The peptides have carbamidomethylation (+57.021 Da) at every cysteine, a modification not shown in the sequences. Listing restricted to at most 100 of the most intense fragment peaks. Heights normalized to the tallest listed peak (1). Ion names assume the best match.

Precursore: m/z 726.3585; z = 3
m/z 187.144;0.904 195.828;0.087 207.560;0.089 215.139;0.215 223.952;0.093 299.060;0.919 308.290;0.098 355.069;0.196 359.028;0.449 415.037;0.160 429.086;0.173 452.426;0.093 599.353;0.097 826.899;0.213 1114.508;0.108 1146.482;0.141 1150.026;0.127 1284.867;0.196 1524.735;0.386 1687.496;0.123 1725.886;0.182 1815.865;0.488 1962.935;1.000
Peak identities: {"a2": 187.144, "b2": 215.139, "y14^2": 826.899, "y13": 1524.735, "y15": 1815.865, "y16": 1962.935}
Rank 1: TIFYQSTENGSINRDLYR 45% or TIFYQSTENGSINRDIYR 15% or other 40%
Neutral mass: 2176.054 Da

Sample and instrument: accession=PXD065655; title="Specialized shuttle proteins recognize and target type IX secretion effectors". Sample species: Flavobacterium johnsoniae. The study asks which PorP/SprF-like shuttle proteins recognize Type B C-terminal domains (CTDs) of type IX secretion substrates in Flavobacterium johnsoniae. Strains producing sfGFP fused to various CTDs, or periplasmic sfGFP as a control, were cross-linked and anti-GFP pull-downs were analysed by label-free quantitative proteomics, with three biological replicates each injected three times. The peptides come from proteins digested with trypsin. The measurements were made on Q Exactive Plus. Where isotope peaks gave a fragment's charge, it was converted to its singly charged m/z.